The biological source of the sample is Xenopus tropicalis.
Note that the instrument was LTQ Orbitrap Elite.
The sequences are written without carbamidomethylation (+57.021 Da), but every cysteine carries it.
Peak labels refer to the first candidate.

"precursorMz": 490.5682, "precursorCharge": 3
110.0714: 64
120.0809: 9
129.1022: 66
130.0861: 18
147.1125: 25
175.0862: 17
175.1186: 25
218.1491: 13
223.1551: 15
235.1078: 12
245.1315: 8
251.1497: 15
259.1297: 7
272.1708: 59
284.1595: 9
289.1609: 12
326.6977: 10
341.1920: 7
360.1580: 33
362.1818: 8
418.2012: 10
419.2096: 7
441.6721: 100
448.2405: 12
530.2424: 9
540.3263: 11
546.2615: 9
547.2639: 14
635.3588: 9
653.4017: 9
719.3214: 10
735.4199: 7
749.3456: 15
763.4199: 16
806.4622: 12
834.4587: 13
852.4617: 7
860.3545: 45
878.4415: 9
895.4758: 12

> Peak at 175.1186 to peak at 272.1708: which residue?
Observed 97.0522, residue mass 97.0528, matched to proline (P).

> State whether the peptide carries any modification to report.
Yes, record phosphorylation on S10.

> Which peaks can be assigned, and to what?
175.1186 y1 +R | 272.1708 y2 +P | 251.1497 b2 +HL | 259.1297 b4^2+ +EH | 360.1580 b6^2+ +SD | 341.1920 y3-H3PO4 | 540.3263 y5-H3PO4 | 653.4017 y6-H3PO4 | 362.1818 b3-H2O | 223.1551 a2 | 110.0714 imm. H

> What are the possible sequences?
1. HLEHSDLAKS[+79.9663]PR [secure, 99%]

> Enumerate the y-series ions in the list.
y1 and y2.

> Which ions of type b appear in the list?
b2, b4 and b6.